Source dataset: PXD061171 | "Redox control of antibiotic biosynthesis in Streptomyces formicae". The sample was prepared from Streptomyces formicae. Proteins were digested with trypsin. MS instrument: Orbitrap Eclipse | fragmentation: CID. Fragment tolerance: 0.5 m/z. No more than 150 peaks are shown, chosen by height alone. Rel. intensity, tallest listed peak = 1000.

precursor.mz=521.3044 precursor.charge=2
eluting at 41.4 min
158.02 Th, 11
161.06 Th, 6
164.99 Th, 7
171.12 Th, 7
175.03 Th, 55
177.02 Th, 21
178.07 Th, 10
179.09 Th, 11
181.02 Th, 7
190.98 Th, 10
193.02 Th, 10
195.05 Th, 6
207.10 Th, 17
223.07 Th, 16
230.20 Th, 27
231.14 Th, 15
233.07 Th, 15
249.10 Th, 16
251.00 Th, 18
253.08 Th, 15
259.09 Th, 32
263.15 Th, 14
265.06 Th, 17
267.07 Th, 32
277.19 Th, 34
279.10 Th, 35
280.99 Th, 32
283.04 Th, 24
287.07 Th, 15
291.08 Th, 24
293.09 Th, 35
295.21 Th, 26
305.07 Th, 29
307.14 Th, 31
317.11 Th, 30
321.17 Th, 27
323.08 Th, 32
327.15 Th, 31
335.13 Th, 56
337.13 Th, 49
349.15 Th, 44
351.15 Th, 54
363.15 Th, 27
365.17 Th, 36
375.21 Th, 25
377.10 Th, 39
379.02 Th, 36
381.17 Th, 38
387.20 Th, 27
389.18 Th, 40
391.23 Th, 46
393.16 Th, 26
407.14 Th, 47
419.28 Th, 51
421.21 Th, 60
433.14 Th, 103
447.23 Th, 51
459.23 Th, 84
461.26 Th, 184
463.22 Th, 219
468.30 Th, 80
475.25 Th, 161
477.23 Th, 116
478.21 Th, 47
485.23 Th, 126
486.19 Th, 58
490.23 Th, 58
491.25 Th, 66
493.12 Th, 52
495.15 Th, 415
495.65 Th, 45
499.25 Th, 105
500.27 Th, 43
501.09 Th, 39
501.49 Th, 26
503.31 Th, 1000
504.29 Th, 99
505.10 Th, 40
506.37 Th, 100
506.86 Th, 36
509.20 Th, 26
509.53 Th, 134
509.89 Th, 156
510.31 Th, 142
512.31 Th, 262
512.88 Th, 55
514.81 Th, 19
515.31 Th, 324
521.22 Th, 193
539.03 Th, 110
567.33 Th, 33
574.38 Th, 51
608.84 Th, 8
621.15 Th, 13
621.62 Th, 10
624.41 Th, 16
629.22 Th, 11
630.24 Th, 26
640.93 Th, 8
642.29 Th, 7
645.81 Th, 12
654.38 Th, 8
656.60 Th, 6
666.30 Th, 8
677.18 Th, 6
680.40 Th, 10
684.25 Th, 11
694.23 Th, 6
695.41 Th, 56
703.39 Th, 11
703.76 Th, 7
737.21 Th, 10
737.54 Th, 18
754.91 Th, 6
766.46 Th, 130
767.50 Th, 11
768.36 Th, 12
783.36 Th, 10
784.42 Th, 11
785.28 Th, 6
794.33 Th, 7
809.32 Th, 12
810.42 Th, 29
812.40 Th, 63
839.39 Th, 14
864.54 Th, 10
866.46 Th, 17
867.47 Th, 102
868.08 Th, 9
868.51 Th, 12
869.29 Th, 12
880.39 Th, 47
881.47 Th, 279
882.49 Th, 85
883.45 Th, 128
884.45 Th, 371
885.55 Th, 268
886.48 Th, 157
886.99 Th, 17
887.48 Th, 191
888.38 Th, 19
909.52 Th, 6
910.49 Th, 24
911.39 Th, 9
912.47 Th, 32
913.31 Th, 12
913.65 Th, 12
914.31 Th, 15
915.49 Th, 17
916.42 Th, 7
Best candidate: [TMTpro]-YVGAATR
Chance of being right: 90%
Modified residues: a TMTpro tag on the N-terminus; Chemical formula: C40[13C]7H77N11[15N]2O13; Calculated monoisotopic mass: 1040.5939 Da; Share of listed intensity explained: 11%; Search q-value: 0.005; Measured neutral mass: 1040.594 Da
Fragment ions:
| m/z | ion |
|---|---|
| 175.03 | y(1) |
| 475.25 | y(5) |
| 574.38 | y(6) |
| 468.30 | b(1) |
| 567.33 | b(2) |
| 695.41 | b(4) |
| 766.46 | b(5) |
| 867.47 | b(6) |
| 259.09 | y(2)-NH3 |
| 512.31 | precursor-H2O++ |
| 767.50 | b(5) 13C |